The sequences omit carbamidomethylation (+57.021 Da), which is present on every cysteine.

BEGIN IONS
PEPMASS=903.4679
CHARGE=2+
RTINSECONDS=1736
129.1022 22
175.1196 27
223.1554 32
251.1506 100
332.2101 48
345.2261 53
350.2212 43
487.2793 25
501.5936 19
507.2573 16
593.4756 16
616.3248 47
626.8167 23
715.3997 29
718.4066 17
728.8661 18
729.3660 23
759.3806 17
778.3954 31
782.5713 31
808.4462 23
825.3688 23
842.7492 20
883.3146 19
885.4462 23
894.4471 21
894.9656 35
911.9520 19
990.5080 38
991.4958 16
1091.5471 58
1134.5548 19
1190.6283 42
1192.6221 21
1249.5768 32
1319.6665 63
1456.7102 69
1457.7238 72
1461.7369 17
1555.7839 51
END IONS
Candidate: HLVHEVTSPQAFDGLR
Estimated confidence: 0.99
Mods: none; Theoretical neutral mass: 1804.9220 Da; Error: -0.4 ppm; Bond coverage: 8 of 15
What each peak is: b2 251.15; y13 isotope 1457.72; y13 1456.71; y12 1319.67; y10 1091.55; y3 345.23; y14 1555.78; b3-H2O 332.21; b5 616.32; b3 350.22; y11 1190.63; y9 990.51; precursor-NH3++ 894.97; a2 223.16; y14++ 778.40; b6 715.40; y1 175.12; b4 487.28; y13++ isotope 729.37; b8-H2O 885.45; y13++ 728.87; b13 1461.74

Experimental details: Digest: trypsin. Mass spectrometer: LTQ Orbitrap Elite. Fragmentation method: HCD.